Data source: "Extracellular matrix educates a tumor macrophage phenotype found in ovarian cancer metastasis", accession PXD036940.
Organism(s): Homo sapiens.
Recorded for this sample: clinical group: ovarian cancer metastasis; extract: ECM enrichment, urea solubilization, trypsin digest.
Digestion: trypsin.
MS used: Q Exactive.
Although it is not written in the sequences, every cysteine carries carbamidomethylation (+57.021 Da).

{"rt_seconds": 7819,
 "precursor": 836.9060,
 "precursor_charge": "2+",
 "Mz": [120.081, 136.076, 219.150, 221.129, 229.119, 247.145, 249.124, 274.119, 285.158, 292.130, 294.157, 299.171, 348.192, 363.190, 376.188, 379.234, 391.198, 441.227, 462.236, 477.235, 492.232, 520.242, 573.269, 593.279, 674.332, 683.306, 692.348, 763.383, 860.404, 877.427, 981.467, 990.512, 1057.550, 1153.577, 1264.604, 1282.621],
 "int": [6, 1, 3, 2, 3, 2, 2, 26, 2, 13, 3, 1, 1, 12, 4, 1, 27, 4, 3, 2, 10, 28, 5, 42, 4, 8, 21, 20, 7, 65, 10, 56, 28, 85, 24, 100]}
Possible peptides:
  (+43.01)-TFVEYLNAVTESEK, 90%
PTMs: carbamylation on the N-terminus | Molecular formula: C74H113N17O27 | Intensity explained: 92% | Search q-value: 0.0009 | Measured neutral mass: 1671.797 Da | Stretches of unproven order: T1-F2, S12-K14
Interpreted peaks:
  363.19 y3
  492.23 y4
  593.28 y5
  692.35 y6
  763.38 y7
  877.43 y8
  990.51 y9
  1153.58 y10
  1282.62 y11
  292.13 b2
  391.20 b3
  520.24 b4
  683.31 b5
  981.47 b8
  674.33 y6-H2O
  860.40 y8-NH3
  1264.60 y11-H2O
  274.12 b2-H2O
  219.15 int FV-CO
  229.12 int VE
  247.15 int FV
  285.16 int NAV
  299.17 int LNA
  376.19 int FVE
  462.24 int YLNA
  120.08 imm. F
  136.08 imm. Y